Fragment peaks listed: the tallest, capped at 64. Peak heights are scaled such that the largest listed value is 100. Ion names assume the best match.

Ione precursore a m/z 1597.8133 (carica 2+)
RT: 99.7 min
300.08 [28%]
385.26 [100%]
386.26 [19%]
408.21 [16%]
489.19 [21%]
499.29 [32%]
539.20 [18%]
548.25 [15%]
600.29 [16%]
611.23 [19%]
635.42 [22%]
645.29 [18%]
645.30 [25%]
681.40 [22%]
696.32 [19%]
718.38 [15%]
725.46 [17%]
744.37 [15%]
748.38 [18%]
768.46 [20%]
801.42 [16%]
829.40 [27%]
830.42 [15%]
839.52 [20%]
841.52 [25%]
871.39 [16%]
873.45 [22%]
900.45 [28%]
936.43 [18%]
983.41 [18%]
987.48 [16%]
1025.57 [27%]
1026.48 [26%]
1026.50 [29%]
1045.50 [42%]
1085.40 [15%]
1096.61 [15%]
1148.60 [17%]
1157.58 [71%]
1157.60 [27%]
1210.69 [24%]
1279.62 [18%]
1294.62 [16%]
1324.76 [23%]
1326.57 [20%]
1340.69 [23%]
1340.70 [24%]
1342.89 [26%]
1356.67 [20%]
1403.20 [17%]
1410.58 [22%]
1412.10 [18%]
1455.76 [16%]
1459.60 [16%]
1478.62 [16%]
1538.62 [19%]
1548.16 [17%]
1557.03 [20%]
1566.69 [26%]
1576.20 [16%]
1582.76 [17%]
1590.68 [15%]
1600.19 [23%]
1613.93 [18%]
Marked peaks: 385.26 (y3); 499.29 (y4); 645.29 (b5); 725.46 (y6); 829.40 (b7); 839.52 (y7); 900.45 (b8); 987.48 (b9); 1025.57 (y9); 1026.48 (b10-H2O); 1096.61 (y10); 1157.58 (b11)
Putative IDs:
1) ITWDELAASGLPSC[Propionamide]DAAVNLAGENILNPLR, 90%
PTMs: propionamide on C14 | Calculated mass: 3193.6078 Da | Intensity explained: 28% | Bond coverage: 11 of 29 | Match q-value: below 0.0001 | Protein match: Epimerase family protein SDR39U1 (SDR39U1, Q9NRG7) | Location: 39-68 | Species: Homo sapiens | Observed mass: 3193.612 Da | Order taken from the database: I1-E5, L6-A7, G10-L11, P12-L20, G22-E23, P28-R30

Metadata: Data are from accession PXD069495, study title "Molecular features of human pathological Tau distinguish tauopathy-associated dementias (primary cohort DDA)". The sample was taken from Homo sapiens. Recorded for this sample: material: cerebral cortex; clinical group: chronic traumatic encephalopathy; extract: sarkosyl-insoluble fraction. The protein sample was treated with trypsin for digestion. Tandem mass spectra were obtained on timsTOF Pro.